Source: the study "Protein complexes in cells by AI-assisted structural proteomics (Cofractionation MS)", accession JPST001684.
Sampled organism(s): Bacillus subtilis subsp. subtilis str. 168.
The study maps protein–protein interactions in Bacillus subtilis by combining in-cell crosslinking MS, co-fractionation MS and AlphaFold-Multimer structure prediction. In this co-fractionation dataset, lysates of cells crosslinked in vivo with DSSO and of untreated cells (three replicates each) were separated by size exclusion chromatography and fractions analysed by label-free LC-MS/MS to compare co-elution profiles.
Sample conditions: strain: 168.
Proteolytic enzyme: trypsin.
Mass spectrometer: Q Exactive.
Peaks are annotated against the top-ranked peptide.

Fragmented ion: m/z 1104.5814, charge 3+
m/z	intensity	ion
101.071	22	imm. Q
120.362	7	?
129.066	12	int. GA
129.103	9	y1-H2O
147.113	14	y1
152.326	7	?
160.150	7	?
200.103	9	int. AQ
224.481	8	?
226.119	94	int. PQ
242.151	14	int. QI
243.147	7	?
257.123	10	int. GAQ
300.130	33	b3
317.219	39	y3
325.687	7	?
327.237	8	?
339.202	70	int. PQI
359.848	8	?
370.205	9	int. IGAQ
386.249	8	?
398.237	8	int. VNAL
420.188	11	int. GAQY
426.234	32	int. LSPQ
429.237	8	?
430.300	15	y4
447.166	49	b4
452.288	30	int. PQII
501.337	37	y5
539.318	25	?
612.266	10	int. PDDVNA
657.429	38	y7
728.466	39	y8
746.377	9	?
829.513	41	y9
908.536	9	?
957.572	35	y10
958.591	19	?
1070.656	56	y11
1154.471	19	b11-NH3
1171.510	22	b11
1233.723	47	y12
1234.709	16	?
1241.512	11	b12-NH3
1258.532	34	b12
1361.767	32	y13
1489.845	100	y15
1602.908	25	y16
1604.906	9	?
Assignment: GNQM(ox)PDDVNALSPQIIIGAQYIQTAGVALGLK (0.50); or GNQM(ox)PDDVNALSPQIIIGAQYIQTAGVALGIK (0.50)
These differ only by I and L, which have the same mass.
Measured neutral mass: 3310.722 Da